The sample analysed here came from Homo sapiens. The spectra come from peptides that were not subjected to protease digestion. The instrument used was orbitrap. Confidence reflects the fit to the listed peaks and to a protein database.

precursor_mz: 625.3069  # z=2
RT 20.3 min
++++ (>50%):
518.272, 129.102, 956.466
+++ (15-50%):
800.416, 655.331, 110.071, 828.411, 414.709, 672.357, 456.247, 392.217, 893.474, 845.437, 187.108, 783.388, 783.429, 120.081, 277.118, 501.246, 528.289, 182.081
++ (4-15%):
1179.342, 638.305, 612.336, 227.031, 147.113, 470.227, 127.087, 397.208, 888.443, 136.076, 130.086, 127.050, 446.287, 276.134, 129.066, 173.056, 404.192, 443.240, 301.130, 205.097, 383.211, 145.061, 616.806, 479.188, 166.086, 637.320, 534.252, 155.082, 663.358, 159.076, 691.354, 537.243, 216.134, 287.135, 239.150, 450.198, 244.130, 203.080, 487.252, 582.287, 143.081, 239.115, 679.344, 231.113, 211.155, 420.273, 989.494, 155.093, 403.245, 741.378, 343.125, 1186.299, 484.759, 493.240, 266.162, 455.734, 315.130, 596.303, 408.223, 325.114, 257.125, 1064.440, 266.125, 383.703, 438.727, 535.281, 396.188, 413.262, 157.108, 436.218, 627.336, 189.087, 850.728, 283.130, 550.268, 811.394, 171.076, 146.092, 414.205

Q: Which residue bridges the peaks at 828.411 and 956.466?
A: Observed 128.055, residue mass 128.059, matched to glutamine (Q).

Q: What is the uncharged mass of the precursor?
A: The calculation (m/z − 1.00728) × 2 returns 1248.599 Da.

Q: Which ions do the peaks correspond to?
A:
  166.086 y1
  413.262 b3
  528.289 b4
  691.354 b5
  828.411 b6
  414.709 b6++
  956.466 b7
  276.134 y2-H2O
  277.118 y2-NH3
  404.192 y3-H2O
  239.150 b2-H2O
  470.227 b7-NH3++
  534.252 b8-NH3++
  663.358 a5
  800.416 a6
  110.071 imm. H
  120.081 imm. F
  136.076 imm. Y

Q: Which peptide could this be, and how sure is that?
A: KQRDYHQQF, 0.99
Looks chimeric with: RVFDHKQGTY/2 at m/z 625.82, with y1 182.081, y2 283.130, b3 403.245, b4 518.272, y5 596.303, b5 655.331, b6 783.429